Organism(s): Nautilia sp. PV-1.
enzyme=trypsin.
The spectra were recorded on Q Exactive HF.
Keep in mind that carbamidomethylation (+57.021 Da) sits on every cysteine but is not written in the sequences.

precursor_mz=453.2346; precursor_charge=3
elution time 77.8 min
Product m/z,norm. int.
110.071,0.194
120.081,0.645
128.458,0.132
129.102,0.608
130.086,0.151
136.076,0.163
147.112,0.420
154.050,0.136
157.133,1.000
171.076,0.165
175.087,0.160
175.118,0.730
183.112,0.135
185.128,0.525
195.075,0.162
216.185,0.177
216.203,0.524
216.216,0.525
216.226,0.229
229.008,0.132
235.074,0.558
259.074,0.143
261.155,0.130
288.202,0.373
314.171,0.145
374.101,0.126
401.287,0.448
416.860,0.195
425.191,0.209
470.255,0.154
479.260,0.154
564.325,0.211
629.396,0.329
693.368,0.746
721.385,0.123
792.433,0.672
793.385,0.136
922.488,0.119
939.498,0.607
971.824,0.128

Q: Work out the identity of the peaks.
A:
| m/z | ion |
|---|---|
| 175.118 | y1 +R |
| 564.325 | y4 +NFK |
| 693.368 | y5 +E |
| 792.433 | y6 +V |
| 939.498 | y7 +F |
| 470.255 | y7²⁺ |
| 185.128 | b2 +LA |
| 157.133 | a2 |
| 235.074 | int. SM[Oxidation] |
| 120.081 | imm F |

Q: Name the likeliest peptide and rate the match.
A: LASM[Oxidation]FVENFKR (0.98)